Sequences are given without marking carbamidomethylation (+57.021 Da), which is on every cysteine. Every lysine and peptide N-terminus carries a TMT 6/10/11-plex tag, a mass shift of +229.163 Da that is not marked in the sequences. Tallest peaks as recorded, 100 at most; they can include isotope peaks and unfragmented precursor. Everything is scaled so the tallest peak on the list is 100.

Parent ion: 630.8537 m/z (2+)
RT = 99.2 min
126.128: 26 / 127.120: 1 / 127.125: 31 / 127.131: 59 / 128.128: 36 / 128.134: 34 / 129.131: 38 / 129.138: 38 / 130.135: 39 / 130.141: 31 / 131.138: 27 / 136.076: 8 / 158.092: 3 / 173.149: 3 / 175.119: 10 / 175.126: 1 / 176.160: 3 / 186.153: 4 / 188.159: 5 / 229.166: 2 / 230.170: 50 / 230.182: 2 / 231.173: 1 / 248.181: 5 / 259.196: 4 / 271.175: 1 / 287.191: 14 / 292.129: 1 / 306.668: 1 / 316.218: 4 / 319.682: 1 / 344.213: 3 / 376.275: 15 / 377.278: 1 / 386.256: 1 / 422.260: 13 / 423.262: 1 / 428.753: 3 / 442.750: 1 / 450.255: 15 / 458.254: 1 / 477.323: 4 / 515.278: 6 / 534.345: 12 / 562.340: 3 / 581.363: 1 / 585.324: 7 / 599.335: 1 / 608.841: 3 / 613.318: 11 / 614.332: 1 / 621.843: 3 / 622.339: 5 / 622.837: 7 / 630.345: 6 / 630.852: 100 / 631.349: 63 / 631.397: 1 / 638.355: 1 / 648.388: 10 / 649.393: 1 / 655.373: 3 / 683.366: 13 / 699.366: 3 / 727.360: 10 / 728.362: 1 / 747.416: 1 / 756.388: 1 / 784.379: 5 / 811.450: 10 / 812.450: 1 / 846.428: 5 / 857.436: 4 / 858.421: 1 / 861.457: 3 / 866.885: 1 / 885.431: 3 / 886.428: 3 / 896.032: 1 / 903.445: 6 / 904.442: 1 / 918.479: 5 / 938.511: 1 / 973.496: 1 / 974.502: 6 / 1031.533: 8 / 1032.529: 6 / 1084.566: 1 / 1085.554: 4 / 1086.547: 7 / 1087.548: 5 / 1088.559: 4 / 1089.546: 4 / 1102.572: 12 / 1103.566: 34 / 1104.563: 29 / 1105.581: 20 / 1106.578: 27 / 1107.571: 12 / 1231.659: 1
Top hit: GYYNGTK 0.99
Calculated mass: 1259.6916 Da | Precursor mass error: +1.0 ppm | Bonds covered: 6 of 6 | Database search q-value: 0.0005 | Taxon: Homo sapiens
Fragment annotation: precursor(2+) (630.85), precursor(2+) 13C (631.35), tag reporter (127.13), whole tag (230.17), tag reporter (130.14), tag reporter (129.14), tag reporter (129.13), tag reporter (128.13), tag reporter (128.13), tag reporter (127.13), tag reporter (130.14), tag reporter (131.14), tag reporter (126.13), y1 (376.28), b2 (450.26), b1 (287.19), a2 (422.26), y3 (534.35), b3 (613.32), y5 (811.45), y4 (648.39), b4 (727.36), immonium Y (136.08), a3 (585.32), precursor-NH3(2+) 13C (622.84), precursor-NH3(2+) (622.34), b5 (784.38), y2 (477.32), a1 (259.20), a6 (857.44), b6 (885.43), precursor-H2O(2+) (621.84), b6 13C (886.43), a4 (699.37), y5 13C (812.45), b4 13C (728.36), whole tag 13C (231.17), tag reporter (127.12), y1 13C (377.28), y4 13C (649.39), a5 (756.39), a2 13C (423.26)
Probably co-isolated: NGGGPAYQLR, charge 2, m/z 631.34; its peaks: y1 (175.12), b3 (458.25), b4 (515.28), b6 (683.37), y6 (747.42), b7 (846.43), y8 (861.46), y9 (918.48)

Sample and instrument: This one is from Homo sapiens. Sample details: material: lung tissue; clinical group: never-smoker lung adenocarcinoma without EGFR or ALK alteration; extract: tryptic peptides, high-pH reversed-phase fraction, global proteome; fraction: 7. Proteins were proteolysed with trypsin. How were the spectra acquired? On Q Exactive, using HCD.